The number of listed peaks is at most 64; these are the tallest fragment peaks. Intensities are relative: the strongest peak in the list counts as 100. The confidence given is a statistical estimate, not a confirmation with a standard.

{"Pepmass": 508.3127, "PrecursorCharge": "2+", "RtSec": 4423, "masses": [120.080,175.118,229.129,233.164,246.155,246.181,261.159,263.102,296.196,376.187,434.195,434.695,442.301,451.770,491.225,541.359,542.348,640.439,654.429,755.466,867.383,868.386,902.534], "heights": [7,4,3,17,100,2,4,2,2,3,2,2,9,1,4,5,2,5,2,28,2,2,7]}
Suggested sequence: LFDVVPVVK
Chance of being right: 99%
Runners-up: -
Modified residues: none | Formula: C50H82N10O12 | Intensity explained: 39% | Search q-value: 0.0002 | Stretches of unproven order: P6-V7, V8-K9
Peak annotations: 246.181 [y2+], 442.301 [y4+], 640.439 [y6+], 755.466 [y7+], 902.534 [y8+], 451.770 [y8++], 261.159 [b2+], 376.187 [b3+], 233.164 [a2+], 296.196 [internal VVP], 120.080 [Imm-F]

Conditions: The study covers Yarrowia lipolytica and Rhodotorula toruloides. Sample details: strain: IFO0880; material: cells; method: label-free data-dependent acquisition, Orbitrap Fusion Lumos. The peptides come from proteins digested with trypsin. Fragmentation was carried out by HCD.